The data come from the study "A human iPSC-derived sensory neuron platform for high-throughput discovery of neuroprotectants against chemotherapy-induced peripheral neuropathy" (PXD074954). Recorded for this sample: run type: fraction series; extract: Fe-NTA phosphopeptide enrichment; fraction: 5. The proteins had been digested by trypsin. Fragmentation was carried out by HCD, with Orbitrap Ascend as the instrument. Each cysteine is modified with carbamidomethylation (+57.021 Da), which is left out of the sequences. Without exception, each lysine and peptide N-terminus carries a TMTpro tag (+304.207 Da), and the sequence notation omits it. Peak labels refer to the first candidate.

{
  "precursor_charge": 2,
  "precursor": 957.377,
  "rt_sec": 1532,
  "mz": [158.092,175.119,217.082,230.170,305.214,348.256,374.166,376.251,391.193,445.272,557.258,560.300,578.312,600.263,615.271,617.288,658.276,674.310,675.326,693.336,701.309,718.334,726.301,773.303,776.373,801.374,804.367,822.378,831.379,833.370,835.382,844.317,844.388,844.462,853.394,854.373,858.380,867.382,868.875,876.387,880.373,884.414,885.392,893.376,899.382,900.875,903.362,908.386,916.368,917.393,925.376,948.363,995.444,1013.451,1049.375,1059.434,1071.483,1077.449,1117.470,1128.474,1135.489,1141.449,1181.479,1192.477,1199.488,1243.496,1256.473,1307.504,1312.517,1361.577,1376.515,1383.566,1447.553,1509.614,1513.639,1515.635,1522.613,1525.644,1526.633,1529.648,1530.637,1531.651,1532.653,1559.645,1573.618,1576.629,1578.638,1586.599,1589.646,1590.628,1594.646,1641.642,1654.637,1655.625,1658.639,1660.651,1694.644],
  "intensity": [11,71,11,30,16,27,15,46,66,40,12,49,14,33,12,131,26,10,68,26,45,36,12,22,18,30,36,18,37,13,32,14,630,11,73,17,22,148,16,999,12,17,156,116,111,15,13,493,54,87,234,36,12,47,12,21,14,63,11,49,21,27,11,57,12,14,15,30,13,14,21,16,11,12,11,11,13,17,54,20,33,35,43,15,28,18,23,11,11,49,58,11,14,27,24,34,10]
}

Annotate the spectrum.
175.119 y1 +R, 391.193 y3 +SE, 617.288 y5 +PE, 718.334 y6 +T, 1141.449 y9 +EM[Oxidation]M[Oxidation], 1256.473 y10 +D, 376.251 b1 +A, 658.276 b3 +S[Phospho]D, 773.303 b4 +D, 1049.375 b6 +EM[Oxidation], 158.092 y1-NH3, 374.166 y3-NH3, 600.263 y5-NH3, 701.309 y6-NH3, 801.374 y7-CH4SO, 1077.449 y9-CH4SO, 1192.477 y10-CH4SO, 1307.504 y11-CH4SO, 445.272 b2-H3PO4, 560.300 b3-H3PO4, 675.326 b4-H3PO4, 804.367 b5-H3PO4, 1199.488 b8-H3PO4, 1376.515 b9-H2O, 1641.642 b12-H3PO4, 348.256 a1, 908.386 prec-H3PO4++, 925.376 prec-CH4SO++, 948.363 prec-H2O++, 305.214 tag ion

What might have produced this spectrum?
AS[Phospho]DDEM[Oxidation]M[Oxidation]TPESER
How sure: confident, 99%